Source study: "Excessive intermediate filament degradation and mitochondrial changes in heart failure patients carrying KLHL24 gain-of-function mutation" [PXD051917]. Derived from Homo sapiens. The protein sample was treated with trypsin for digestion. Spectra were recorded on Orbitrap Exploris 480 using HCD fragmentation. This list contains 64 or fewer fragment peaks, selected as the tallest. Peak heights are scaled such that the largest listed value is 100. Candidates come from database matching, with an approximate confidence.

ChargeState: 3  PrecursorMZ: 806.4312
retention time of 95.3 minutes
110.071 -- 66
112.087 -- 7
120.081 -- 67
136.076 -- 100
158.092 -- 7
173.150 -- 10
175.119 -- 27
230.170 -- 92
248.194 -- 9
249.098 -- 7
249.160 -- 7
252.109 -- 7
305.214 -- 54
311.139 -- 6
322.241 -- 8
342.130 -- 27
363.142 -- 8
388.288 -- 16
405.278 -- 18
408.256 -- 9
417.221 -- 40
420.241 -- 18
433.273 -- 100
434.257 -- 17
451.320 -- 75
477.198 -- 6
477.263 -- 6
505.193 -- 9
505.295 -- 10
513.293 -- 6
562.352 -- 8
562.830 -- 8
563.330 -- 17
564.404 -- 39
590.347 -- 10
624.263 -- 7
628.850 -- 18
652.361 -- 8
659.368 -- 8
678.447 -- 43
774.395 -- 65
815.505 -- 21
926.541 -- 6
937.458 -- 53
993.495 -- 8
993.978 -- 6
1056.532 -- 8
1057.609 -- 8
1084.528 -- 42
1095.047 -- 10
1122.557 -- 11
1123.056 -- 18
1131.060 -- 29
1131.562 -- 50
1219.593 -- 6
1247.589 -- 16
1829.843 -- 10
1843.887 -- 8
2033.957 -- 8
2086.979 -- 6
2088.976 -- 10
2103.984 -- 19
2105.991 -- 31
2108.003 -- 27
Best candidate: (+304.21)-QPEDYFYLNQHNLK(+304.21)
How sure: 99%
Other candidates: -
Formula: C99[13C]14H167N23[15N]4O31 | Monoisotopic mass: 2416.2672 Da | Mass error: +1.9 ppm | Explained intensity: 58% | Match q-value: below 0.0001 | From protein: Unconventional myosin-IXb (MYO9B, Q13459) | Protein positions: 357-370 | Species: Homo sapiens | Observed mass: 2416.272 Da | Order not fixed by the main ion series: P2-E3, N9-Q10
Fragment assignments:
110.071 → imm H
120.081 → imm F
136.076 → imm Y
252.109 → HN internal
305.214 → intact tag
311.139 → YF internal
342.130 → PED internal
405.278 → a1
408.256 → y4(2+)
433.273 → b1
451.320 → y1
505.193 → PEDY internal
564.404 → y2
659.368 → b3
678.447 → y3
774.395 → b4
815.505 → y4
926.541 → y5-17
937.458 → b5
1056.532 → a6
1057.609 → y6
1084.528 → b6
1219.593 → a7
1247.589 → b7